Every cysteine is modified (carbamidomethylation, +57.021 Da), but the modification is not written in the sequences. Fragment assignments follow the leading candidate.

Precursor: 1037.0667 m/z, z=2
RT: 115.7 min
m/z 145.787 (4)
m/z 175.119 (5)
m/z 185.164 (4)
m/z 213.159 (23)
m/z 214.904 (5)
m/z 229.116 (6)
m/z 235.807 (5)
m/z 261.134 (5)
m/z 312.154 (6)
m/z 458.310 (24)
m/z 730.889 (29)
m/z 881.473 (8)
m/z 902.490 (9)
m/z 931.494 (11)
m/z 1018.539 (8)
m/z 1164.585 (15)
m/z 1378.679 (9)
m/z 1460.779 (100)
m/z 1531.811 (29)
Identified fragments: y1 175.119, y4 458.310, y8 902.490, y10 1164.585, y13 1460.779, y13^2 730.889, y14 1531.811, b2 213.159, a2 185.164, int(VE) 229.116
Candidate peptides:
* LVVETAPAKFDESIDVALR 90%
Chemical formula: C93H153N23O30
Bonds covered: 7 of 18
Protein match: Large ribosomal subunit protein uL1 (rplA, Q6MJ04)
Protein's organism: Bdellovibrio bacteriovorus
Precursor neutral mass: 2072.119 Da
Residues the ladder does not order: L1-V2, V3-T5, P7-K9, F10-D11, E12-D15, V16-L18

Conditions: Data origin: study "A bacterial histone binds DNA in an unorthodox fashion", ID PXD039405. Conditions of this sample: organism: Bdellovibrio bacteriovorus; material: cells; extract: whole cell extract; method: Q Exactive, HCD, 120 min gradient. Digested with trypsin. The peptide ions were fragmented by HCD.